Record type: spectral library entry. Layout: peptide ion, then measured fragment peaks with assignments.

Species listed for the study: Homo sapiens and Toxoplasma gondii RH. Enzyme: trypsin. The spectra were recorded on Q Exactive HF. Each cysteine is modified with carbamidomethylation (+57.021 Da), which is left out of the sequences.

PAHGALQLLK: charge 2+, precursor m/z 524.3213
peak_mz: 110.072, intensity: 100, ion: imm H
peak_mz: 129.103, intensity: 82, ion: y1-H2O
peak_mz: 147.113, intensity: 96, ion: y1
peak_mz: 175.120, intensity: 67
peak_mz: 260.198, intensity: 81, ion: y2
peak_mz: 324.188, intensity: 71
peak_mz: 338.182, intensity: 85, ion: b7^2
peak_mz: 434.214, intensity: 101, ion: b5
peak_mz: 440.275, intensity: 573, ion: y8^2
peak_mz: 445.266, intensity: 93
peak_mz: 475.794, intensity: 88, ion: y9^2
peak_mz: 480.784, intensity: 73
peak_mz: 483.296, intensity: 99
peak_mz: 488.288, intensity: 74
peak_mz: 507.271, intensity: 245
peak_mz: 516.296, intensity: 235
peak_mz: 547.298, intensity: 206, ion: b6
peak_mz: 593.289, intensity: 128
peak_mz: 602.334, intensity: 80
peak_mz: 619.356, intensity: 620
peak_mz: 620.351, intensity: 269
peak_mz: 647.368, intensity: 60, ion: a7
peak_mz: 652.417, intensity: 258
peak_mz: 656.371, intensity: 182
peak_mz: 663.328, intensity: 109
peak_mz: 675.354, intensity: 721, ion: b7
peak_mz: 685.467, intensity: 81, ion: y6
peak_mz: 707.356, intensity: 107
peak_mz: 733.438, intensity: 167
peak_mz: 742.486, intensity: 999, ion: y7
peak_mz: 760.444, intensity: 72, ion: a8
peak_mz: 770.427, intensity: 96, ion: b8-H2O
peak_mz: 788.439, intensity: 591, ion: b8
peak_mz: 812.443, intensity: 84
peak_mz: 820.451, intensity: 244
peak_mz: 840.435, intensity: 145
peak_mz: 879.542, intensity: 254, ion: y8
peak_mz: 934.491, intensity: 196
peak_mz: 936.489, intensity: 133
peak_mz: 950.584, intensity: 139, ion: y9
How sure: secure, 99%